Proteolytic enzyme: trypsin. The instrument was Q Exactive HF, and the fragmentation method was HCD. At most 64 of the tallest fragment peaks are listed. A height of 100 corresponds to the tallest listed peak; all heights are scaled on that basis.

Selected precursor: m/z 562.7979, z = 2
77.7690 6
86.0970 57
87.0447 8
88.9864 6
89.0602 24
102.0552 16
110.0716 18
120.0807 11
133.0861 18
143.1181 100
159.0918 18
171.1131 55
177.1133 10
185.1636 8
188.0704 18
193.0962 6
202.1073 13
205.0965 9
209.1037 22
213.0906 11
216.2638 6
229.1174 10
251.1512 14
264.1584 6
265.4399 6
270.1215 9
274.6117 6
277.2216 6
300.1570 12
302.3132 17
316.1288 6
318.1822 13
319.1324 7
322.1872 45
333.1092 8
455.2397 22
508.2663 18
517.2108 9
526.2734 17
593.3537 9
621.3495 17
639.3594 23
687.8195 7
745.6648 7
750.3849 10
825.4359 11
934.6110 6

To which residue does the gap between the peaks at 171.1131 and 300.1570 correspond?
Between the peaks lies a gap of 129.0439, matching glutamate (E), for which the residue mass is 129.0426.

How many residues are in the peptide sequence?
A total of 9 residues.

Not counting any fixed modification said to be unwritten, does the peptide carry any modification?
No, there is none to report.

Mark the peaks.
205.0965 → y(1)
318.1822 → y(2)
455.2397 → y(3)
526.2734 → y(4)
639.3594 → y(5)
825.4359 → y(6)
171.1131 → b(2)
300.1570 → b(3)
508.2663 → y(4)-H2O
143.1181 → a(2)
209.1037 → AH internal
251.1512 → HI internal
316.1288 → EW internal
322.1872 → LAH internal
86.0970 → imm(L/I)
102.0552 → imm(E)
110.0716 → imm(H)
159.0918 → imm(W)

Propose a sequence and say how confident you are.
GLEWLAHIW
ID confidence: very high, 99%
Other candidates: none